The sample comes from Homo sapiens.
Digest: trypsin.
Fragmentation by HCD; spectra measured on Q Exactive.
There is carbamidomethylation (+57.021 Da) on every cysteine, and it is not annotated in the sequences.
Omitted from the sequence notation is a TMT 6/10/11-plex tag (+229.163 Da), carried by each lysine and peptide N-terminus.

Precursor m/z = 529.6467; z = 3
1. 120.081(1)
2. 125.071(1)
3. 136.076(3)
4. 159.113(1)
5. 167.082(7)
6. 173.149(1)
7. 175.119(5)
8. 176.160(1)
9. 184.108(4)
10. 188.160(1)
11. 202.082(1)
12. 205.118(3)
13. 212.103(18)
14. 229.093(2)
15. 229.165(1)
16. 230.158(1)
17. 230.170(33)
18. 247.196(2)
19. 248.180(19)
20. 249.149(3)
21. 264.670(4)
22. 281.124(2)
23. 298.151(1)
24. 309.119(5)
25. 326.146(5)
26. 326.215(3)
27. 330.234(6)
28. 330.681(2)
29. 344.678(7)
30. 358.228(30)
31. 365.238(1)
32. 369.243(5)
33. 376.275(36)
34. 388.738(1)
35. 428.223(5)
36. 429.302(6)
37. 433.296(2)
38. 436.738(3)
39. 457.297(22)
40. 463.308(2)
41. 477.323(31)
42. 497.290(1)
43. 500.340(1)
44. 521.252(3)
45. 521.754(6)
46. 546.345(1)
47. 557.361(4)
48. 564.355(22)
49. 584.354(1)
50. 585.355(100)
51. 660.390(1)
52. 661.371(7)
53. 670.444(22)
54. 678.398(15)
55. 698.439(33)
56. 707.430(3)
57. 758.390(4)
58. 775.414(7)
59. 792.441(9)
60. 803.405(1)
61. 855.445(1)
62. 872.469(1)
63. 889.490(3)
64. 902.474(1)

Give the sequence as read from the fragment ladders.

The precursor ion at m/z 529.6467 carries charge 3+, so its neutral mass is 1585.918 Da.

The y ions, taken from the C-terminus, build up from water plus a proton (19.018):
y1 376.275: +357.257 = K(+229.16)
y2 477.323: +101.048 = T
y3 564.355: +87.032 = S
y4 678.398: +114.043 = N
y5 792.441: +114.043 = N
y6 889.490: +97.049 = P
Gap from the last y ion to MH+: 697.44 = a gap (residues unknown)

b series, read from the N-terminus, beginning at a proton (1.007):
b1 358.228: +357.221 = Q with the terminal +229.16
b2 457.297: +99.069 = V
b(n) 585.355: +128.058 = maybe Q, or A + G; order not shown
b(n) 698.439: +113.084 = L/I

These singly charged ions give only part of the sequence: QV<128.058>LPNNSTK. Read L as L or I.

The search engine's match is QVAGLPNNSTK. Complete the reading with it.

The gap of 128.058 is AG, calculated 128.059.
The peptide's calculated mass is 1585.919 Da.

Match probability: 99%
Annotated peaks: 376.275 y1; 477.323 y2; 564.355 y3; 678.398 y4; 792.441 y5; 889.490 y6; 358.228 b1; 457.297 b2; 585.355 b4; 698.439 b5; 230.158 y2-H2O^2; 546.345 y3-H2O; 660.390 y4-H2O; 661.371 y4-NH3; 775.414 y5-NH3; 872.469 y6-NH3; 436.738 y6-NH3^2; 330.234 a1; 429.302 a2; 500.340 a3; 557.361 a4; 670.444 a5; 184.108 internal PN-CO; 202.082 internal NS; 212.103 internal PN; 229.093 internal NN; 326.146 internal PNN; 230.170 intact tag